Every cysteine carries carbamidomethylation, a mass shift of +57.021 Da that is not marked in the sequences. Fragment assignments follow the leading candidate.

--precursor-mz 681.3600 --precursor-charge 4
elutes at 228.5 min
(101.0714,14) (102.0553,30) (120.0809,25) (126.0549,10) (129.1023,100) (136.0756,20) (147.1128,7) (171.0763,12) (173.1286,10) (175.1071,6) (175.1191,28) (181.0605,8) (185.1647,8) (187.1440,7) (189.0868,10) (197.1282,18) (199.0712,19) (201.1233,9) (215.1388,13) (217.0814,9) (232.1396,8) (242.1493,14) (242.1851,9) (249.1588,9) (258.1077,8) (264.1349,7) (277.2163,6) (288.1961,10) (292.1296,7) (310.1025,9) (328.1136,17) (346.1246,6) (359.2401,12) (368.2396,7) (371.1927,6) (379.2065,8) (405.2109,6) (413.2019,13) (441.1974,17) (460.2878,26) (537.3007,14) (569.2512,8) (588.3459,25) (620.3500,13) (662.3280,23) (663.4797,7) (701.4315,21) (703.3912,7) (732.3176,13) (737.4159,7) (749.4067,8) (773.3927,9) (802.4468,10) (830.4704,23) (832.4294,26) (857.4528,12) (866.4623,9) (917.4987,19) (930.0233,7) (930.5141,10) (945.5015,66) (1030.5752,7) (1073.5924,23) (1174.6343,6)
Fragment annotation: 175.1191 (y1+); 359.2401 (y3+); 460.2878 (y4+); 588.3459 (y5+); 701.4315 (y6+); 830.4704 (y7+); 945.5015 (y8+); 1073.5924 (y9+); 537.3007 (y9++); 737.4159 (y13++); 866.4623 (y15++); 930.5141 (y16++); 217.0814 (b2+); 346.1246 (b3+); 857.4528 (y15-H2O++); 199.0712 (b2-H2O+); 328.1136 (b3-H2O+); 441.1974 (b4-H2O+); 569.2512 (b5-H2O+); 732.3176 (b6-H2O+); 102.0553 (a1+); 189.0868 (a2+); 173.1286 (int IS-CO); 201.1233 (int IS); 242.1493 (int IQ); 242.1851 (int LK); 264.1349 (int QY-CO); 292.1296 (int QY); 371.1927 (int EIQ); 405.2109 (int IQY); 101.0714 (immonium Q); 136.0756 (immonium Y)
First choice: ESEIQYLKQ[Deamidated]EISSLKDELQTALR
Probability correct: 95%
Modifications: deamidation on Q9
Chemical formula: C118H196N30O43
Calculated mass: 2721.4073 Da
Backbone bonds with an ion: 13 of 22
Protein: Myosin phosphatase Rho-interacting protein (MPRIP, Q6WCQ1)
Location: 910-932
Taxon: Homo sapiens
Measured neutral mass: 2721.411 Da

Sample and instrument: Biological source: Homo sapiens. Sample conditions: strain: HUVEC (primary human umbilical vein endothelial cells); material: endothelial cells; treatment: interleukin 1-beta; extract: nuclear protein fraction; method: label-free DDA, Q Exactive. The protein sample was treated with trypsin for digestion. Fragmentation: HCD.